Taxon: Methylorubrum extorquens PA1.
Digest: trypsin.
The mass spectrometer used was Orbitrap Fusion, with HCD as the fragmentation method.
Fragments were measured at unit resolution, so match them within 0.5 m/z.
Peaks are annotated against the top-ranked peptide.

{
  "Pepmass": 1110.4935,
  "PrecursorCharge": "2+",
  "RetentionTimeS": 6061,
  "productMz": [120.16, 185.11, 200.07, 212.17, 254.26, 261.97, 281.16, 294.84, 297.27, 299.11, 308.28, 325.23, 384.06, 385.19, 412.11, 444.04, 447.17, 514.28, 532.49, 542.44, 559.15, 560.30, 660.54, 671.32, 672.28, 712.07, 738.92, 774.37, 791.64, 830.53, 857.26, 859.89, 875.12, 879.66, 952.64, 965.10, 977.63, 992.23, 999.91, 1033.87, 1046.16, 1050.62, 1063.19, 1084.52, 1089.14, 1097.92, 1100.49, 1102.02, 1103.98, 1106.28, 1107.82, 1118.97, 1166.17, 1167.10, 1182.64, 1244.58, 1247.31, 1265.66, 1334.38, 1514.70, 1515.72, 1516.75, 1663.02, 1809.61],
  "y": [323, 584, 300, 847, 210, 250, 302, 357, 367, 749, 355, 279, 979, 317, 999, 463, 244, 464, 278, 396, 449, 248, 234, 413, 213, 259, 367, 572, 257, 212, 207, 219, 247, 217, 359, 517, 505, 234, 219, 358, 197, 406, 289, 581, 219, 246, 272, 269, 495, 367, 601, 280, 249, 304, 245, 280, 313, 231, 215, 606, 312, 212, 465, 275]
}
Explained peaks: y2 +DK at 261.97 | y5 +DFF at 671.32 | y13 at 1514.70 | b2 +SP at 185.11 | b3 +N at 299.11 | b4 +I at 412.11 | b5 +F at 559.15 | b9 at 977.63 | b3-H2O at 281.16 | immonium F at 120.16 | y5 isotope at 672.28 | y13 isotope at 1515.72
Likeliest peptide: SPNIFFGDVVNEDDDFFDK (confidence 90%)
Mods: none
Chemical formula: C101H138N22O35
Calculated monoisotopic mass: 2218.9695 Da
Precursor mass error: +1.3 ppm
Matched intensity: 24%
Backbone bonds with an ion: 8 of 18
From protein: Aldehyde dehydrogenase (aldA, A0A1S1P1Q5)
Organism: Methylorubrum extorquens
Neutral mass: 2218.972 Da
Order not fixed by the main ion series: S1-P2, G7-V9, V10-D14, D15-F17, D18-K19